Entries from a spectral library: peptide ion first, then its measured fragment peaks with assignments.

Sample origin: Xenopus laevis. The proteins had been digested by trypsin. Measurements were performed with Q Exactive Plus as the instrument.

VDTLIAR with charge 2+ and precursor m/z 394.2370
55.0549:34
70.0658:62
72.0814:999 imm. V
74.0608:71 imm. T
84.0811:21
86.0970:137 imm. L/I
98.9846:85
99.3962:23
101.0601:187
143.1178:39
169.0971:107
175.1188:151 y1
187.1071:181 a2
187.1439:85 int. TL-CO
198.9677:79
215.1020:179 b2
215.1386:46 int. TL
216.9778:84
229.1295:45 y2-NH3
234.9075:37
246.1560:72 y2
252.9181:347
270.9287:150
296.9454:55
297.0042:397
298.1400:37 b3-H2O
312.1555:49
314.8929:33
315.0141:188
316.1496:41 b3
332.8832:85
335.6985:22 y6-H2O²⁺
350.8946:41
359.2389:227 y3
374.8518:87
376.8510:191
472.3235:120 y4
573.3710:344 y5
670.3830:94 y6-H2O
688.3954:224 y6
Reliability: near certain